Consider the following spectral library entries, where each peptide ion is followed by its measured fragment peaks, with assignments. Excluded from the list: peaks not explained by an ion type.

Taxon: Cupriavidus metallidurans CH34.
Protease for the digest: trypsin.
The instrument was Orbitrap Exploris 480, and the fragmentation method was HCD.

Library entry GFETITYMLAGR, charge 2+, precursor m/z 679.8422
175.118 27 y1
177.102 80 a2
205.097 42 b2
416.254 22 y4
417.177 20 b4-H2O
547.303 20 y5
710.363 39 y6
811.413 100 y7
924.492 27 y8
1025.536 33 y9
Posterior probability: 99%

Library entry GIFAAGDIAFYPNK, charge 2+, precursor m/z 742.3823
171.113 97 b2
261.157 16 y2
318.182 36 b3
341.183 12 y3-NH3
358.209 100 y3
504.245 12 y4-NH3
521.269 34 y4
739.371 29 y6
852.466 11 y7
1024.510 17 y9
1095.548 18 y10
1166.574 13 y11
Posterior probability: 99%

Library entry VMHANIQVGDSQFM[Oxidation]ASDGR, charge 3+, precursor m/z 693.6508
158.093 18 y1-NH3
175.119 57 y1
232.141 100 y2
368.176 40 b3
397.700 19 b7²⁺
434.195 30 y4
439.214 19 b4
505.241 76 y5
553.253 49 b5
588.270 44 y6-CH4SO
632.291 19 b12-NH3²⁺
652.269 45 y6
666.337 59 b6
794.397 65 b7
799.335 52 y7
893.462 21 b8
Posterior probability: 99%